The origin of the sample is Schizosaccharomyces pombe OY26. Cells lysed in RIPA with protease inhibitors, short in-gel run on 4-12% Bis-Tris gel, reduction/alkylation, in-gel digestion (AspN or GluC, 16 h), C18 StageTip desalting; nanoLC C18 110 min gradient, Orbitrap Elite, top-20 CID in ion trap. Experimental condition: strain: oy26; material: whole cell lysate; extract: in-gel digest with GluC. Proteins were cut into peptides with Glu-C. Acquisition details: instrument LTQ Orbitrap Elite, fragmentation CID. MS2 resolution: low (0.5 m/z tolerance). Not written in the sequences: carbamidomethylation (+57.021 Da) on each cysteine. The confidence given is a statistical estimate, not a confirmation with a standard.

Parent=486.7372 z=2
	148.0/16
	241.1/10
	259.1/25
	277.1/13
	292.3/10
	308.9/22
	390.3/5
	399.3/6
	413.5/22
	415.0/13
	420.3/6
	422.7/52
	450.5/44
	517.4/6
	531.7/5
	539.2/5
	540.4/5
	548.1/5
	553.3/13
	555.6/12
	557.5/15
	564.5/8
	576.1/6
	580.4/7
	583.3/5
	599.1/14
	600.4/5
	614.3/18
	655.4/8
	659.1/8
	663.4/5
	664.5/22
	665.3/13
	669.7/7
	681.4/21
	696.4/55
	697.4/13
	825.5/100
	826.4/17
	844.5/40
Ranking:
1) GAYKYLEE | 0.99
Formula: C45H65N9O15
Monoisotopic mass: 971.4600 Da
Precursor error: -0.2 ppm
Backbone bonds with an ion: 6 of 7
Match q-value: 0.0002
Precursor neutral mass: 971.460 Da
Annotation: 148.0 is y1; 259.1 is y2-H2O; 277.1 is y2; 292.3 is b3 or b5^2+; 390.3 is y3; 420.3 is b4; 422.7 is y6^2+; 553.3 is y4; 583.3 is b5; 663.4 is y5-H2O; 681.4 is y5; 696.4 is b6; 697.4 is b6 13C; 825.5 is b7; 826.4 is b7 13C; 844.5 is y6